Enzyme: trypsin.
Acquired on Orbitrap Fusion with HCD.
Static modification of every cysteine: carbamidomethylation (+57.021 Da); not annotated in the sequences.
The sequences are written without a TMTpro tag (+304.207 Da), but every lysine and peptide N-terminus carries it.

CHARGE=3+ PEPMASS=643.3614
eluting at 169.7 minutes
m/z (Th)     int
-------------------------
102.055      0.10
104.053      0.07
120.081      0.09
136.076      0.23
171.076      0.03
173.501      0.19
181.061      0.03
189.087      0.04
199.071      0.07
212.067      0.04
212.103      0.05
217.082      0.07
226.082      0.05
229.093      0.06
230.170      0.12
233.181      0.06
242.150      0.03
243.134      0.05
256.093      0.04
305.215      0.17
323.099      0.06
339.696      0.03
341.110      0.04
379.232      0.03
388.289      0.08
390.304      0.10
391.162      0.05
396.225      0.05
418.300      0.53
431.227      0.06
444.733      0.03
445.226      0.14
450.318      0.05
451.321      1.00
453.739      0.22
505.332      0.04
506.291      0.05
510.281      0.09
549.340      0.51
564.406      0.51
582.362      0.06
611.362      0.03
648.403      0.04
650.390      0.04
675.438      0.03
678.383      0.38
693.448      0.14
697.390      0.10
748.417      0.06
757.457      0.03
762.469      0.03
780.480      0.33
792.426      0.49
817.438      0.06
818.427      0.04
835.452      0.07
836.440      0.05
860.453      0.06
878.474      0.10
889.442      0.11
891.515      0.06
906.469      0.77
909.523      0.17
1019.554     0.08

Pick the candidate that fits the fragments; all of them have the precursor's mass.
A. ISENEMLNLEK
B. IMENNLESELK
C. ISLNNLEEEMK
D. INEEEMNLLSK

Answer: B
Count the b and y ions that match: 5 for A, 11 for B, 4 for C and 2 for D.

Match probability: 0.99
Annotation: 451.321 = y1; 564.406 = y2; 693.448 = y3; 780.480 = y4; 909.523 = y5; 418.300 = b1; 549.340 = b2; 678.383 = b3; 792.426 = b4; 906.469 = b5; 1019.554 = b6; 675.438 = y3-H2O; 762.469 = y4-H2O; 891.515 = y5-H2O; 889.442 = b5-NH3; 390.304 = a1; 650.390 = a3; 878.474 = a5; 189.087 = ES-CO internal; 199.071 = ES-H2O internal; 217.082 = ES internal; 229.093 = NN internal; 243.134 = LE internal; 102.055 = imm E; 104.053 = imm M; 305.215 = cleaved tag